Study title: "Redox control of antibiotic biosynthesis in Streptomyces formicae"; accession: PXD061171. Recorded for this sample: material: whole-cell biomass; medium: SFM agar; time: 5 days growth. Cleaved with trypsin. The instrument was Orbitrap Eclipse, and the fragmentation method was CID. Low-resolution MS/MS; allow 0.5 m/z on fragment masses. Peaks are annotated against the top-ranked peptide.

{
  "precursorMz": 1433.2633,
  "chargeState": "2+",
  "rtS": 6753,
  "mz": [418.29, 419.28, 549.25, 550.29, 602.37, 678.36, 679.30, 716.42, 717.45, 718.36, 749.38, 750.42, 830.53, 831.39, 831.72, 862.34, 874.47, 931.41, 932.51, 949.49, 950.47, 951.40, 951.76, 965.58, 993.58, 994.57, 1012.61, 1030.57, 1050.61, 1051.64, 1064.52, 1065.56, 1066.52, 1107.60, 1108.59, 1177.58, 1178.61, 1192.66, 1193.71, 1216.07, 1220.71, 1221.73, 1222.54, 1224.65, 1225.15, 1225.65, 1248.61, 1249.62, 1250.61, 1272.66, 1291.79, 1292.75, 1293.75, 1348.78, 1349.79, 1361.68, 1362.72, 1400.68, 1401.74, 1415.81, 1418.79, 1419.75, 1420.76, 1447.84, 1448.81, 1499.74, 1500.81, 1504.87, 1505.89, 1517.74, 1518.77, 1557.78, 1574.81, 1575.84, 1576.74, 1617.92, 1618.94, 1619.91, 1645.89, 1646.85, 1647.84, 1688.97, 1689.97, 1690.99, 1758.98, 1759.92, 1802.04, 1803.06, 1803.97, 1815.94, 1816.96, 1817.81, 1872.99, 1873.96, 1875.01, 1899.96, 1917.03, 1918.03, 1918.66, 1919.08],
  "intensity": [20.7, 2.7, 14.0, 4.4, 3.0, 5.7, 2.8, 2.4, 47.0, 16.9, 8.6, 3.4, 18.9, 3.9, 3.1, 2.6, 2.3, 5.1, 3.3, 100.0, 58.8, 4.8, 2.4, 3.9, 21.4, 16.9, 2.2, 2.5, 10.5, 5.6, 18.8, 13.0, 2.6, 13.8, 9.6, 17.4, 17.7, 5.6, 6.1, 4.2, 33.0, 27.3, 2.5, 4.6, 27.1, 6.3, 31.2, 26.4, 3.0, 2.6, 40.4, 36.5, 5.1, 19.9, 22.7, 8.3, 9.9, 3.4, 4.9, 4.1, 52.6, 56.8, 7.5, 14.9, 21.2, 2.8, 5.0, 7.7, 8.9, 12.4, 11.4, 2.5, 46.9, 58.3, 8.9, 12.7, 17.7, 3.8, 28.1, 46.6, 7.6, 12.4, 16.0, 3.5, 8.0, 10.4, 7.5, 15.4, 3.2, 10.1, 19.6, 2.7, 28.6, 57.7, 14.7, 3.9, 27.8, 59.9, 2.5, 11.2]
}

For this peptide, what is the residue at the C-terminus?
Arginine, R.

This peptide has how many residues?
26 amino acid residues.

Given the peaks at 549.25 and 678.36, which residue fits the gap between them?
Peak-to-peak difference 129.11; matches glutamate (E), residue mass 129.04.

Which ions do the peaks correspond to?
549.25 [y5] | 678.36 [y6] | 749.38 [y7] | 862.34 [y8] | 949.49 [y9] | 1064.52 [y10] | 1177.58 [y11] | 1248.61 [y12] | 1361.68 [y13] | 1418.79 [y14] | 1517.74 [y15] | 1574.81 [y16] | 1645.89 [y17] | 1758.98 [y18] | 1815.94 [y19] | 1872.99 [y20] | 1224.65 [y25²⁺] | 418.29 [b1] | 602.37 [b3] | 717.45 [b4] | 830.53 [b5] | 993.58 [b6] | 1050.61 [b7] | 1107.60 [b8] | 1220.71 [b9] | 1291.79 [b10] | 1348.78 [b11] | 1447.84 [b12] | 1504.87 [b13] | 1617.92 [b14] | 1688.97 [b15] | 1802.04 [b16] | 1917.03 [b17] | 931.41 [y9-H2O] | 1400.68 [y14-H2O] | 1401.74 [y14-NH3] | 1499.74 [y15-H2O] | 1500.81 [y15-NH3] | 1557.78 [y16-NH3] | 965.58 [a6] | 1192.66 [a9] | 1419.75 [a12] | 419.28 [b1+i] | 550.29 [y5+i] | 679.30 [y6+i] | 718.36 [b4+i] | 750.42 [y7+i] | 831.39 [b5+i] | 950.47 [y9+i] | 994.57 [b6+i] | 1051.64 [b7+i] | 1065.56 [y10+i] | 1108.59 [b8+i] | 1221.73 [b9+i] | 1249.62 [y12+i] | 1292.75 [b10+i] | 1505.89 [b13+i] | 1518.77 [y15+i] | 1689.97 [b15+i] | 1759.92 [y18+i]

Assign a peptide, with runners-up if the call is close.
(tmtpro)-LPSDLYGGLAGVGLALDSLAESTGER (very high, 99%)

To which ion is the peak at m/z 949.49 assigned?
You are looking at y9 at m/z 949.49, which corresponds to the last 9 residues (SLAESTGER), charge 1+.

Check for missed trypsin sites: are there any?
None present.

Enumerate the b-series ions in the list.
b1, b3, b4, b5, b6, b7, b8, b9, b10, b11, b12, b13, b14, b15, b16 and b17.

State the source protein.
non-specific serine/threonine protein kinase (KY5_2389c, A0A291Q7F2), residues 653 to 678.